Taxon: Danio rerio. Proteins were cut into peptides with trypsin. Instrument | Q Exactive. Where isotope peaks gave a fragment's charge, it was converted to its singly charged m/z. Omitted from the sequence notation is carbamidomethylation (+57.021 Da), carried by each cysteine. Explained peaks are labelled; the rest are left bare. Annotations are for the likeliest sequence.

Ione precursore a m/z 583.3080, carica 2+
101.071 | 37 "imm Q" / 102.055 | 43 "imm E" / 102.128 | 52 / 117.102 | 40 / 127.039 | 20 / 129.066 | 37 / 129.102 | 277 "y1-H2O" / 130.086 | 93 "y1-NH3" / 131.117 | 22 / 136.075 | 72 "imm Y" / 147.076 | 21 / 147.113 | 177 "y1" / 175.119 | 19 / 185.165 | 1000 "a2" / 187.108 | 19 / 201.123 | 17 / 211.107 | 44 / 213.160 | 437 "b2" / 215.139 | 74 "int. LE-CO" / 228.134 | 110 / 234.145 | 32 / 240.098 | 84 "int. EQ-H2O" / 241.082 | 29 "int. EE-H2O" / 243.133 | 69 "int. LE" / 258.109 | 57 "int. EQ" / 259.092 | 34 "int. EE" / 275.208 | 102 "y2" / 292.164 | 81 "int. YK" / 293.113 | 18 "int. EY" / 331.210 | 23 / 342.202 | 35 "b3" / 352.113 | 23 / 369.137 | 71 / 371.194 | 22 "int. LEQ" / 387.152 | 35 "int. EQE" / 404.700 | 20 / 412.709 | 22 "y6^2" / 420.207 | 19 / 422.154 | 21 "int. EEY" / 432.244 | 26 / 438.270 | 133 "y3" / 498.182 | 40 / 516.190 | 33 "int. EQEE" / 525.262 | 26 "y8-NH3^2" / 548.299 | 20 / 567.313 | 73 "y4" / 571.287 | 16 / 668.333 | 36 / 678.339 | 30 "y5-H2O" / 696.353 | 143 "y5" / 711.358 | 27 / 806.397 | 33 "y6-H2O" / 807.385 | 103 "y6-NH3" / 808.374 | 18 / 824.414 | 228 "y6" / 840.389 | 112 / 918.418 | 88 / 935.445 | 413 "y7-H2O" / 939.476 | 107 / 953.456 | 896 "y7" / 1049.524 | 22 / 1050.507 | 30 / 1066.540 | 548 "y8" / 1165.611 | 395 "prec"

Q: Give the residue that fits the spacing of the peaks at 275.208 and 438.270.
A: The distance between the peaks is 163.062, which fits the residue mass of tyrosine (Y), 163.063.

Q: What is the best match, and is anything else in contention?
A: VLEQEEYKK (confidence 99%)

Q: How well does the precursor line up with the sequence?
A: Computed m/z 583.3086, giving -1.0 ppm error.

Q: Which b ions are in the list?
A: b2 and b3.

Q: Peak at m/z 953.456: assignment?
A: The m/z 953.456 peak is y7, meaning the last 7 residues (EQEEYKK), charge 1+.

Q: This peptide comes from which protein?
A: Myosin-7 (LOC100329748, A0AC58ISS6), residues 494 to 502 (not unique: other genes encoding it, 19).